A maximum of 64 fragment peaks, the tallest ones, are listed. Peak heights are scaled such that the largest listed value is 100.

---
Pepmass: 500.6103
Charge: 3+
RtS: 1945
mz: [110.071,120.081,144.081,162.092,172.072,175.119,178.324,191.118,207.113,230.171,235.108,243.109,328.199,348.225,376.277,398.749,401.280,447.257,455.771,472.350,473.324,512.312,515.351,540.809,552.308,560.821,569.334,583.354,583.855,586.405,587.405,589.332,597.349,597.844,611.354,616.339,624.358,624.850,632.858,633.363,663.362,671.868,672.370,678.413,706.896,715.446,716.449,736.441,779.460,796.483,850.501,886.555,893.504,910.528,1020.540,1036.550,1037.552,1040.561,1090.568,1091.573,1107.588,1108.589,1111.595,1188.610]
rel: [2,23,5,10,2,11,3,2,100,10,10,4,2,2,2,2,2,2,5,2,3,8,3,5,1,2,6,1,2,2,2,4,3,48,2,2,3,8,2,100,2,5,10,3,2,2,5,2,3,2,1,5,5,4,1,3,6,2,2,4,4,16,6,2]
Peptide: SFAGNLNTYK[TMT6plex]R
Estimated confidence: 99%
Alternatives: -
Molecular formula: C64[13C]4H107N18[15N]O19 | Calculated monoisotopic mass: 1498.8095 Da | Precursor mass error: -0.3 ppm | Intensity explained: 74% | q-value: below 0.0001 | Protein match: ATP-dependent 6-phosphofructokinase, platelet type (PFKP, Q01813) | Observed mass: 1498.809 Da
Fragment annotation: 120.081 imm. F | 172.072 int GN | 175.119 y1 | 207.113 a2 | 230.171 intact tag | 235.108 b2 | 243.109 int AGN | 348.225 y3++ | 398.749 y4++ | 447.257 y5-NH3++ | 455.771 y5++ | 512.312 y6++ | 515.351 y2-NH3 | 560.821 y7-NH3++ | 569.334 y7++ | 589.332 y8-NH3++ | 597.844 y8++ | 624.358 y9-H2O++ | 624.850 y9-NH3++ | 633.363 y9++ | 663.362 b10++ | 678.413 y3-NH3 | 706.896 y10++ | 779.460 y4-NH3 | 796.483 y4 | 893.504 y5-NH3 | 910.528 y5

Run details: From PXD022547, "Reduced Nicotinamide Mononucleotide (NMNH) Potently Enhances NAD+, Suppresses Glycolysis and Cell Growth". Origin (species): Homo sapiens. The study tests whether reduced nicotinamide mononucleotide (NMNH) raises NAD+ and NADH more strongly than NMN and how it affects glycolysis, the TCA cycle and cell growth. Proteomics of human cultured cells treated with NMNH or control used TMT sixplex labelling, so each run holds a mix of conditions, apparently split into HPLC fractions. Recorded for this sample: material: cultured cells. Digest: trypsin. For these measurements the instrument was Orbitrap Fusion Lumos and fragmentation was done by HCD.